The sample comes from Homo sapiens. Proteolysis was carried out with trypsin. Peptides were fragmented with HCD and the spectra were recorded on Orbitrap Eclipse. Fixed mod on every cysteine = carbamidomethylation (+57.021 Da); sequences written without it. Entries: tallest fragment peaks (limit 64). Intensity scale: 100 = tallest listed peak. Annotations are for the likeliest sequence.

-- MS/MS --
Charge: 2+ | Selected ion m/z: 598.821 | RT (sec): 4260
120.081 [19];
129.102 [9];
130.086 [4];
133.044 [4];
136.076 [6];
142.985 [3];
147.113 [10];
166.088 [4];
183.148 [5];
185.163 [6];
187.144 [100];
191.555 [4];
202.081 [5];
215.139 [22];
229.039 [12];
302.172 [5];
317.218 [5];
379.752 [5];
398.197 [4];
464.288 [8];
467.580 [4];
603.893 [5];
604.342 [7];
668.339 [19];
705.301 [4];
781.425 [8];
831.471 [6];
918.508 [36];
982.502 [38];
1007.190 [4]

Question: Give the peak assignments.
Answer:
- 147.113: y1
- 317.218: y3
- 464.288: y4
- 668.339: y6
- 781.425: y7
- 982.502: y9
- 215.139: b2
- 302.172: b3
- 129.102: y1-18
- 130.086: y1-17
- 604.342: y6-64
- 831.471: y8-64
- 918.508: y9-64
- 398.197: b4-18
- 187.144: a2
- 202.081: SN internal
- 120.081: imm(F)

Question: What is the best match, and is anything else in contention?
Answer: TISNLGM[+15.9949]FGIK, 99%

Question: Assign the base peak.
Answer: What appears at m/z 187.144 is a2, namely the first 2 residues (TI), charge 1+, minus CO.

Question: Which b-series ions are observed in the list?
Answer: b2 and b3.

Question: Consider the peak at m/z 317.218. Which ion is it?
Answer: What appears at m/z 317.218 is y3, namely the last 3 residues (GIK), charge 1+.